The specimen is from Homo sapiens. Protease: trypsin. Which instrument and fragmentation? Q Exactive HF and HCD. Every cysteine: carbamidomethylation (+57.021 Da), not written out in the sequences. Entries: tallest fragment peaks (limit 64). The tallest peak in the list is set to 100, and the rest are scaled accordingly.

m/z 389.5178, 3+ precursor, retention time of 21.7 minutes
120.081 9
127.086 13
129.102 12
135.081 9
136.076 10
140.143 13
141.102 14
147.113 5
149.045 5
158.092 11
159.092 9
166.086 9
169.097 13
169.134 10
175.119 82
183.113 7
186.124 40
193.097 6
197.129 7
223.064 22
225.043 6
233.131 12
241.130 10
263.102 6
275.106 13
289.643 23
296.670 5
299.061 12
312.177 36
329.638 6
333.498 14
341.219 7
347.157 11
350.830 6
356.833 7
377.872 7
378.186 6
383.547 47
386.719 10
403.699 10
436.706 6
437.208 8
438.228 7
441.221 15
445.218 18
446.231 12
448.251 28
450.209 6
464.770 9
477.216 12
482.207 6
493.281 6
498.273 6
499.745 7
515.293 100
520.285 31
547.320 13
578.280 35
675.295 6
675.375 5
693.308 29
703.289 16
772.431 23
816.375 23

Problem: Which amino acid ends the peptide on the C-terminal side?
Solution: Arginine [R].

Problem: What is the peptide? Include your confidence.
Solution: NVM[+15.9949]IDHEHR
Confidence: secure

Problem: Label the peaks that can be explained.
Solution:
y1	175.119
y2	312.177
y3	441.221
y4	578.280
y4 2+	289.643
y5	693.308
y5 2+	347.157
y6 2+	403.699
y7 2+	477.216
y1-NH3	158.092
y5-H2O	675.295
y7-CH4SO 2+	445.218
a2	186.124

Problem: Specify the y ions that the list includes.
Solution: y1, y2, y3, y4, y5, y6 and y7.